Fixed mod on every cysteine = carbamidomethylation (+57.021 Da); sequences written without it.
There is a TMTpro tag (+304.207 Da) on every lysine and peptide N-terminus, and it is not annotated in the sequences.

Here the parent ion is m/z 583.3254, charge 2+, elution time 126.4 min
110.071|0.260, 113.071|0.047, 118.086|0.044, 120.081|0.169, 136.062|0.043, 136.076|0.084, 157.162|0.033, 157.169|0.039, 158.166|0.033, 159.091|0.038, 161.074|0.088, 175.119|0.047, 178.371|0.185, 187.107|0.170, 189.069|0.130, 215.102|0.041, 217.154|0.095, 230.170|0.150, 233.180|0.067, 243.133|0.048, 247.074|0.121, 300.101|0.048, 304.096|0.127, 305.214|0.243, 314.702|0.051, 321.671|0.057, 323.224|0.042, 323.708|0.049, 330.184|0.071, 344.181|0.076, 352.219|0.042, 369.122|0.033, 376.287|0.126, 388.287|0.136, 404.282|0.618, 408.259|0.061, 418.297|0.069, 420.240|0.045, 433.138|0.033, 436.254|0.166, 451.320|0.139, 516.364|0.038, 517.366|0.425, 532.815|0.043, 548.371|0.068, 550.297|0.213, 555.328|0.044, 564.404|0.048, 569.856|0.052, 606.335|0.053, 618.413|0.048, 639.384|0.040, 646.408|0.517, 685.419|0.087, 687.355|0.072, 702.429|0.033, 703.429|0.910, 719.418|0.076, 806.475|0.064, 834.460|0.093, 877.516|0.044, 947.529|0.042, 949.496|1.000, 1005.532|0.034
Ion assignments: 118.086 y(1), 161.074 int. GM-CO, 187.107 int. DV-CO, 189.069 int. GM, 215.102 int. DV, 217.154 y(2), 243.133 int. LE, 247.074 int. MD, 304.096 int. GMD, 305.214 tag ion, 376.287 a(1), 404.282 b(1), 433.138 int. EGMD, 517.366 b(2), 618.413 a(3), 646.408 b(3), 685.419 b(4)-H2O, 703.429 b(4), 949.496 b(6)
Best match: VLEGMDVV (prob. 99%)
Modified residues: only the fixed ones
Molecular formula: C45[13C]7H89N9[15N]2O16S
Calculated monoisotopic mass: 1164.6385 Da
Error: -1.9 ppm
Share of listed intensity explained: 59%
Backbone bonds with an ion: 6 of 7
Source protein: Peptidyl-prolyl cis-trans isomerase B (Ppib, P24369)
Protein positions: 172-179
Observed mass: 1164.636 Da
Residues the ladder does not order: M5-D6

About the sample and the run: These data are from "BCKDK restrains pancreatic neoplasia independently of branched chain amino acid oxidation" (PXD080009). Sample species: Mus musculus. Proteolysis: trypsin. The instrument in this experiment was Orbitrap Fusion Lumos; ions were fragmented by HCD.